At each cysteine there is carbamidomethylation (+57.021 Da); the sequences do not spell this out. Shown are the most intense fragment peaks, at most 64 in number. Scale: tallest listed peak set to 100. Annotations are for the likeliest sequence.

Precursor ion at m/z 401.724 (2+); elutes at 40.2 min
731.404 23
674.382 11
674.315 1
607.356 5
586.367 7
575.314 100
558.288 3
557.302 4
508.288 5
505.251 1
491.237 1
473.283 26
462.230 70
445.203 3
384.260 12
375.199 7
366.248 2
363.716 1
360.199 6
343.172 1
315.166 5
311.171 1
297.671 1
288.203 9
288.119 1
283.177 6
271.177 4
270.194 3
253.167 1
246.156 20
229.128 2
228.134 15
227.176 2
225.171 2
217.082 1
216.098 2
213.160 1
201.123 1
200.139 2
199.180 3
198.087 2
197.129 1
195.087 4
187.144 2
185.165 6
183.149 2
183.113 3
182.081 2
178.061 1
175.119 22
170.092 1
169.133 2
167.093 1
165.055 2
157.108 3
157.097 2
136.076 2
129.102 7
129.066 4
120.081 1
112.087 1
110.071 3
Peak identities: R-NH3 immonium 112.087; b2 129.066; internal GV-CO 129.102; internal GV 157.097; y1-H2O 157.108; y1 175.119; internal LS-H2O 183.113; internal VL-CO 185.165; a3 200.139; internal LS 201.123; internal VL 213.160; internal SE 217.082; b3 228.134; y2-NH3 229.128; y2 246.156; internal SEA 288.119; y3 375.199; y4-NH3 445.203; y4 462.230; y5-NH3 558.288; y5 575.314; y6 674.382; y7 731.404
Best hit: AGVLSEAR (firm, 99%)
PTMs: none
Share of listed intensity explained: 69%
Bond coverage: 7 of 7
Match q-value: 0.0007

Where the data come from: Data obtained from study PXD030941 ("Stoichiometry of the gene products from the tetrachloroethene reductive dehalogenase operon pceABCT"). Digested with trypsin. For these measurements the instrument was Orbitrap Exploris 480.